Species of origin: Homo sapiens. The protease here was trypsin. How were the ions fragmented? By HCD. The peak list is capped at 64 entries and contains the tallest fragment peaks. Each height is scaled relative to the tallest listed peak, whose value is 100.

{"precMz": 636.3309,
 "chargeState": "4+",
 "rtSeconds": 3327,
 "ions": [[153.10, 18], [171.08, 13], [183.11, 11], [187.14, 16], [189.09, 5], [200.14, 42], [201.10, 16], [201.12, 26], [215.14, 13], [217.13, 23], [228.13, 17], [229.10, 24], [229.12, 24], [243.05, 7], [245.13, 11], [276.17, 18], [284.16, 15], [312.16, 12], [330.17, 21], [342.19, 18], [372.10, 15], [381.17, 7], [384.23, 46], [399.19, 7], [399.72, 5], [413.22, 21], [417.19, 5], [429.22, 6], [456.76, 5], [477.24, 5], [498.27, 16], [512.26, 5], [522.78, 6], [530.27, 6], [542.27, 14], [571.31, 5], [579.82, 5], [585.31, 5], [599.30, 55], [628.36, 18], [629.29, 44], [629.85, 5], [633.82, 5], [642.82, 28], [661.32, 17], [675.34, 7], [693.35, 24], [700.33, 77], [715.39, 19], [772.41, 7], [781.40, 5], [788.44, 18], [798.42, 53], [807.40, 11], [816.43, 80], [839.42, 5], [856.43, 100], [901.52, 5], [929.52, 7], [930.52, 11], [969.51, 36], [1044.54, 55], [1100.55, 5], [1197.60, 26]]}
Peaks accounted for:
m/z 276.17: y2
m/z 413.22: y3
m/z 542.27: y4
m/z 629.29: y5
m/z 700.33: y6
m/z 856.43: y8
m/z 969.51: y9
m/z 1100.55: y10
m/z 1197.60: y11
m/z 599.30: y11++
m/z 642.82: y12++
m/z 693.35: y13++
m/z 807.40: y15++
m/z 228.13: b2
m/z 384.23: b3
m/z 628.36: b5
m/z 715.39: b6
m/z 816.43: b7
m/z 929.52: b8
m/z 1044.54: b9
m/z 522.78: b9++
m/z 629.85: b11++
m/z 781.40: y7-H2O
m/z 633.82: y12-H2O++
m/z 798.42: b7-H2O
m/z 399.72: b7-H2O++
m/z 456.76: b8-NH3++
m/z 200.14: a2
m/z 788.44: a7
m/z 901.52: a8
m/z 171.08: ST-H2O internal
m/z 187.14: TL-CO internal
m/z 189.09: ST internal
m/z 201.10: PM-CO internal
m/z 201.12: LD-CO internal
m/z 215.14: TL internal
m/z 217.13: PF-CO internal
m/z 229.10: PM internal
m/z 229.12: LD internal
m/z 245.13: PF internal
m/z 312.16: TLD-H2O internal
m/z 330.17: TLD internal
m/z 342.19: PML internal
m/z 429.22: SPML internal
m/z 498.27: PMLGV internal
m/z 661.32: PFSTLD internal
Candidates:
1) NLRPFSTLDLTSPMLGVASEHTR	almost certain
PTMs: none
Chemical formula: C110H180N32O35S
Calculated mass: 2541.3010 Da
Precursor error: -2.5 ppm
Share of listed intensity explained: 88%
Cleavages seen: 18 of 22
From protein: Pleckstrin homology domain-containing family G member 6 (PLEKHG6, Q3KR16)
Location: 386-408
Species: Homo sapiens
Observed mass: 2541.294 Da
Stretches of unproven order: N1-L2, P4-F5, G16-V17, T22-R23